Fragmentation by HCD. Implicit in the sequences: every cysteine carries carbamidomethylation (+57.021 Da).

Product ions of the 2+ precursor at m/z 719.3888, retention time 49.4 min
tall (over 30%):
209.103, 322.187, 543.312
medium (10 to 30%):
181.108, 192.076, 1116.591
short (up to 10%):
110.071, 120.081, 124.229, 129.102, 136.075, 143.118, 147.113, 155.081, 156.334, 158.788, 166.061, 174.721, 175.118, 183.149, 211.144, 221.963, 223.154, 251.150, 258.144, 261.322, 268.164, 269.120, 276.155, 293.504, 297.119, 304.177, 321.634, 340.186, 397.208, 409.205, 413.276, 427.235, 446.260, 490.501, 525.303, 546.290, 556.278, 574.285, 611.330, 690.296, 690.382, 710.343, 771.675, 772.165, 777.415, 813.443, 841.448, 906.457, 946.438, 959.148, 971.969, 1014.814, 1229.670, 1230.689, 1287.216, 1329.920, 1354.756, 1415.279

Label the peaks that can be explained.
mz,ion
147.11,y1
276.16,y2
446.26,y4
543.31,y5
690.38,y6
777.42,y7
906.46,y8
1116.59,y10
1229.67,y11
209.10,b2
322.19,b3
129.10,y1-H2O
258.14,y2-H2O
525.30,y5-H2O
304.18,b3-H2O
181.11,a2
155.08,int. PG
183.15,int. LP-CO
211.14,int. LP
223.15,int. HL-CO
251.15,int. HL
268.16,int. PGI
340.19,int. PLE
397.21,int. PGIE
574.29,int. PLESF
110.07,Imm-H
120.08,Imm-F

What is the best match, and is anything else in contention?
AHLPLESFPGIEK - 99%

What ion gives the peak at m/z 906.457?
m/z: 906.457 | Ion: y8 | Description: the last 8 residues (ESFPGIEK), charge 1+

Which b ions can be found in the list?
b2 and b3.

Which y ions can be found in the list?
y1, y2, y4, y5, y6, y7, y8, y10 and y11.

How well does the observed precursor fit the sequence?
Referenced to the computed m/z of 719.3905, the error is -2.3 ppm.